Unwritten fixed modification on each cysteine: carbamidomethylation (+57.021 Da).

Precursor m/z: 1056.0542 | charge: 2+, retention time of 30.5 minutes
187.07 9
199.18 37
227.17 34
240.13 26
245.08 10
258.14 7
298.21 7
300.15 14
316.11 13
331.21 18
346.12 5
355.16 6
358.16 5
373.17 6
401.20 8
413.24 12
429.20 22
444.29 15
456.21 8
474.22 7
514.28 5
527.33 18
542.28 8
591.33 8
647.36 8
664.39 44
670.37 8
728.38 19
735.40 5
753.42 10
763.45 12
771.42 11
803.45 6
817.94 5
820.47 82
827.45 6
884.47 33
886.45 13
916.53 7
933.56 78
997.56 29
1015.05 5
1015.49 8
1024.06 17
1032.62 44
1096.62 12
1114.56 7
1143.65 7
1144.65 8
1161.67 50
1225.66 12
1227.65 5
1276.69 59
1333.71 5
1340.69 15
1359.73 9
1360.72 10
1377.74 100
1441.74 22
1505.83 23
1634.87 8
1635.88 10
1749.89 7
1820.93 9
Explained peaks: 199.18 a2, 227.17 b2, 298.21 b3, 300.15 internal LAD, 316.11 internal ADE, 331.21 y3, 346.12 internal TDE, 355.16 internal DEK-H2O, 373.17 internal DEK, 413.24 b4, 429.20 internal LADE, 444.29 y4, 474.22 internal DEKT, 514.28 a5, 527.33 y5-CH4SO, 542.28 b5, 591.33 y5, 664.39 y6-CH4SO, 670.37 b6, 728.38 y6, 763.45 y7-CH4SO, 771.42 b7, 820.47 y8-CH4SO, 827.45 y7, 884.47 y8, 886.45 b8, 933.56 y9-CH4SO, 997.56 y9, 1015.49 b9, 1024.06 parent-CH4SO^2, 1032.62 y10-CH4SO, 1096.62 y10, 1114.56 b10, 1161.67 y11-CH4SO, 1225.66 y11, 1227.65 b11, 1276.69 y12-CH4SO, 1340.69 y12, 1377.74 y13-CH4SO, 1441.74 y13, 1505.83 y14-CH4SO, 1634.87 y15-CH4SO, 1635.88 y15-CH4SO isotope, 1749.89 y16-CH4SO, 1820.93 y17-CH4SO
First choice: ILADEKTDEVLGVHM(+15.99)IGAR(+28.03) [85%]; other [15%]
Chemical formula: C91H155N25O30S
Theoretical neutral mass: 2110.1092 Da
Explained intensity: 86%
Cleavages seen: 15 of 18
Protein: Dihydrolipoyl dehydrogenase (Fjoh_2133, A5FI10)
Residues: 399-417
Precursor neutral mass: 2110.094 Da

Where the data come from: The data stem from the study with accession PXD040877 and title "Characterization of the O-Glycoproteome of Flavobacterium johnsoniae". The sample under study is from Flavobacterium johnsoniae UW101. The sample: strain: UW101; material: soluble fraction; extract: SDS-PAGE gel bands, trypsin digest. Protease used: trypsin. For these measurements the instrument was Orbitrap Fusion Lumos.